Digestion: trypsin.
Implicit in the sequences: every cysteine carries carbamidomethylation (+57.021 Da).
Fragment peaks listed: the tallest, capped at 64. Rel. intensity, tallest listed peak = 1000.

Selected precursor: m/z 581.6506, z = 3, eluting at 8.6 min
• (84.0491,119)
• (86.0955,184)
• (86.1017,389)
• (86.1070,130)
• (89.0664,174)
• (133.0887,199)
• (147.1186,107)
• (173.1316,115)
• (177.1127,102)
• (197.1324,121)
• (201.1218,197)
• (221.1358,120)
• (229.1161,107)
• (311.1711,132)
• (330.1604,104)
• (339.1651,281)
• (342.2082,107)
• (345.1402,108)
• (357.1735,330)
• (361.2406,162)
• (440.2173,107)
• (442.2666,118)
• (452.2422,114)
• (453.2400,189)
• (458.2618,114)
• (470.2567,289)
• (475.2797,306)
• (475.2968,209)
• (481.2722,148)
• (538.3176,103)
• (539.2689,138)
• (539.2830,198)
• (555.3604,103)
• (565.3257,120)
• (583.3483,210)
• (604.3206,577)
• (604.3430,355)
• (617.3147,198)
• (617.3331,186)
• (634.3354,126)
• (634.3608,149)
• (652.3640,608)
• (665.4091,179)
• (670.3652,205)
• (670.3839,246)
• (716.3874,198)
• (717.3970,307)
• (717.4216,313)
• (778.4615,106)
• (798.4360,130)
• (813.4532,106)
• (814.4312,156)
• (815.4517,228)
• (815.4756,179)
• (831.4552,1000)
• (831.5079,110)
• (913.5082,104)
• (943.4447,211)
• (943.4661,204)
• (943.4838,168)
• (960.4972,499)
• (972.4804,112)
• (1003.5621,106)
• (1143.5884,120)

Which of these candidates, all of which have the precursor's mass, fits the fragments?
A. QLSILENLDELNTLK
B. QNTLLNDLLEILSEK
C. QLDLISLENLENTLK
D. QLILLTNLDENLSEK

Select C (QLDLISLENLENTLK). b and y ions that find a matching peak: 6 for A, 0 for B, 10 for C and 0 for D.

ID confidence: 0.99
Ion assignments:
- 86.0955: immonium L/I
- 201.1218: internal-IS
- 229.1161: internal-LD
- 339.1651: b3-H2O
- 345.1402: internal-ENT
- 357.1735: b3
- 361.2406: y3
- 442.2666: a4
- 452.2422: b4-H2O
- 453.2400: b4-NH3
- 458.2618: y4-NH3
- 470.2567: b4
- 475.2797: y4
- 565.3257: b5-H2O
- 583.3483: b5
- 604.3206: y5
- 652.3640: b6-H2O
- 670.3839: b6
- 717.4216: y6
- 813.4532: y7-H2O
- 814.4312: y7-NH3
- 831.4552: y7
- 943.4661: y8-NH3
- 960.4972: y8
- 1143.5884: y10-NH3